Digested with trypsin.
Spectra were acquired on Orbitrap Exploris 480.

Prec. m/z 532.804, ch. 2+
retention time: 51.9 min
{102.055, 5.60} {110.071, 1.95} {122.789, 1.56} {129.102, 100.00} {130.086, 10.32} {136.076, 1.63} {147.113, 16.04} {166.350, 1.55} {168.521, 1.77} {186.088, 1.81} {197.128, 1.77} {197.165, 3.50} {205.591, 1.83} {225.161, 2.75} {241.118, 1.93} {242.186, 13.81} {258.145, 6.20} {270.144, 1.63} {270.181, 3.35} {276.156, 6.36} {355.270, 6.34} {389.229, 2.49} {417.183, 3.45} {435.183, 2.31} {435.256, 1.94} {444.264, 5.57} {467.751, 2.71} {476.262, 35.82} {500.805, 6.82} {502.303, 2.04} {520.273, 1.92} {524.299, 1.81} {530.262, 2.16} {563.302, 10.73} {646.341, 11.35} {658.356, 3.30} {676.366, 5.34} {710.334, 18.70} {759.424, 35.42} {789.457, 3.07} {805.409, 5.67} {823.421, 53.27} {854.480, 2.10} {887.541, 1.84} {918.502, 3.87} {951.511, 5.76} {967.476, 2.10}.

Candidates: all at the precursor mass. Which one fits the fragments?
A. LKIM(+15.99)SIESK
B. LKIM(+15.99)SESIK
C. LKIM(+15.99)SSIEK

C (LKIM(+15.99)SSIEK).

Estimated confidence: 0.99
Annotated peaks:
imm. E	102.055
y1-H2O	129.102
y1-NH3	130.086
y1	147.113
b2-NH3	225.161
b2	242.186
y2-H2O	258.145
y2	276.156
b3	355.270
y8-NH3++	467.751
y4	476.262
prec-CH4SO++	500.805
b4	502.303
prec-NH3++	524.299
y5	563.302
y6-CH4SO	646.341
b6-H2O	658.356
b6	676.366
y6	710.334
y7-CH4SO	759.424
b7	789.457
y7-H2O	805.409
y7	823.421
b8	918.502
y8	951.511